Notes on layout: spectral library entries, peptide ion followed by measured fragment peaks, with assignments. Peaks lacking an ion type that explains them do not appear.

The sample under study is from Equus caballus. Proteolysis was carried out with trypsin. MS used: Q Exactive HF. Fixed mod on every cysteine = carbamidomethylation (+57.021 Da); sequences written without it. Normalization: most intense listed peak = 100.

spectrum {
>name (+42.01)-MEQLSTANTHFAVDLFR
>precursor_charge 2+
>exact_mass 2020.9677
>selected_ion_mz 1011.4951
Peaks
(146.064 m/z, 14) [a1]
(174.059 m/z, 63) [b1]
(175.119 m/z, 22) [y1]
(201.123 m/z, 14) [internal-LS]
(240.099 m/z, 72) [internal-EQ-H2O]
(258.110 m/z, 100) [internal-EQ]
(303.102 m/z, 52) [b2]
(431.160 m/z, 66) [b3]
(435.273 m/z, 66) [y3]
(544.242 m/z, 15) [b4]
(550.298 m/z, 22) [y4]
(720.402 m/z, 43) [y6]
(867.473 m/z, 41) [y7]
(1004.525 m/z, 44) [y8]
(1219.619 m/z, 21) [y10]
(1290.657 m/z, 20) [y11]
(1391.707 m/z, 17) [y12]
(1478.736 m/z, 59) [y13]
}
Assignment confidence: 99%

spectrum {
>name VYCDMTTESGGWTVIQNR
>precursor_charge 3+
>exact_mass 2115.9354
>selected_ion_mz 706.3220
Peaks
(133.044 m/z, 14) [imm(C(cam))]
(136.076 m/z, 69) [imm(Y)]
(158.093 m/z, 7) [y1-NH3]
(159.092 m/z, 100) [imm(W)]
(173.129 m/z, 26) [internal-TV-CO]
(175.119 m/z, 28) [y1]
(201.124 m/z, 15) [internal-TV]
(216.114 m/z, 7) [internal-GW-CO]
(235.145 m/z, 41) [a2]
(242.150 m/z, 9) [internal-IQ]
(244.108 m/z, 8) [internal-GW]
(263.140 m/z, 15) [b2]
(272.136 m/z, 12) [y2-NH3]
(276.066 m/z, 26) [internal-CD]
(289.163 m/z, 17) [y2]
(324.103 m/z, 7) [internal-YC]
(400.194 m/z, 10) [y3-NH3]
(407.106 m/z, 14) [internal-CDM]
(417.222 m/z, 42) [y3]
(439.129 m/z, 21) [internal-YCD]
(513.279 m/z, 6) [y4-NH3]
(530.306 m/z, 96) [y4]
(538.198 m/z, 11) [b4]
(629.375 m/z, 67) [y5]
(730.423 m/z, 86) [y6]
(916.504 m/z, 16) [y7]
(973.523 m/z, 12) [y8]
(1030.547 m/z, 12) [y9]
(1099.560 m/z, 6) [y10-H2O]
(1117.577 m/z, 16) [y10]
}
Assignment confidence: 99%